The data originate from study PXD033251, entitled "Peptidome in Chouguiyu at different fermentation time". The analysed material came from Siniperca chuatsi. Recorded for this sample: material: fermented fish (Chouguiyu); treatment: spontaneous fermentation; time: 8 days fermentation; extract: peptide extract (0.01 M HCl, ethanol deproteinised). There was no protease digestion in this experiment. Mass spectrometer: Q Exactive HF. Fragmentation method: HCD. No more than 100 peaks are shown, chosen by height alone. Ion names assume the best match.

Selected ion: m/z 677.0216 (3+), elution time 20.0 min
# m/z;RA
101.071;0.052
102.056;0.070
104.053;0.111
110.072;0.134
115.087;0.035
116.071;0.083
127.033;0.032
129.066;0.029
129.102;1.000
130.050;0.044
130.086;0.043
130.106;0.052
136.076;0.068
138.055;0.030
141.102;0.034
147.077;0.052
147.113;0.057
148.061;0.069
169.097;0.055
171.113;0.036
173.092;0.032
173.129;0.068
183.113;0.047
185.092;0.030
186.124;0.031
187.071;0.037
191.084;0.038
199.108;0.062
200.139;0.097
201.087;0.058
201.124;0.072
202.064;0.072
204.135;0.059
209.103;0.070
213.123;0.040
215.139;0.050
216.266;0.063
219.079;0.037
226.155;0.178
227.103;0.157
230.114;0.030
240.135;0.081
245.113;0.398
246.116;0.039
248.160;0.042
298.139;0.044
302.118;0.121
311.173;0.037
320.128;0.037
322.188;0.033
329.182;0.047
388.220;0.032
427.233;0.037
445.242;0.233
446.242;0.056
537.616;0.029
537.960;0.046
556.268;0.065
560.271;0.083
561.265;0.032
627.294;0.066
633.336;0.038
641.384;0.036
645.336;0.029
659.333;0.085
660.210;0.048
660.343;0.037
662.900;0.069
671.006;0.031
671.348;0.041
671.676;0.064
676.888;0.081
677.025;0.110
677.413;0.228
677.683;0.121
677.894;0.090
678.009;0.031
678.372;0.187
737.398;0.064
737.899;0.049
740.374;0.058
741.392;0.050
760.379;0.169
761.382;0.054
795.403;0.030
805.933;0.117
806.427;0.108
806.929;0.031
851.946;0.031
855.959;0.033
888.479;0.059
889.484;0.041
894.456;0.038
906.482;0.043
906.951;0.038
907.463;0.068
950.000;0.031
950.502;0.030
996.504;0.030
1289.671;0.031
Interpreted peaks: 101.071 -> Q immonium | 104.053 -> M immonium | 110.072 -> H immonium | 129.102 -> y1-H2O | 130.086 -> y1-NH3 | 130.106 -> y1-H2O+i | 147.113 -> y1 | 186.124 -> y2-H2O | 191.084 -> a2 | 204.135 -> y2 | 219.079 -> b2 | 302.118 -> b3-H2O | 320.128 -> b3 | 322.188 -> internal HAI | 388.220 -> y4 | 427.233 -> y5-H2O | 445.242 -> y5 | 446.242 -> y5+i | 560.271 -> y6 | 627.294 -> b6 | 633.336 -> y19³⁺ | 645.336 -> y13²⁺ | 659.333 -> y7 | 671.006 -> parent-H2O³⁺ | 737.398 -> y15²⁺ | 737.899 -> y15²⁺+i | 740.374 -> b7 | 760.379 -> y8 | 761.382 -> y8+i | 805.933 -> y16²⁺ | 888.479 -> y9 | 889.484 -> y9+i | 894.456 -> b9-H2O | 1289.671 -> y13
Potential peptides:
- MSTVHAITATQKTVDGPSGK: 99%
Mods: none
Calculated monoisotopic mass: 2028.0310 Da
Precursor error: +5.9 ppm
Cleavages seen: 15 of 19
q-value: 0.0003
Neutral mass: 2028.043 Da
Residues the ladder does not order: T8-Q11, P17-S18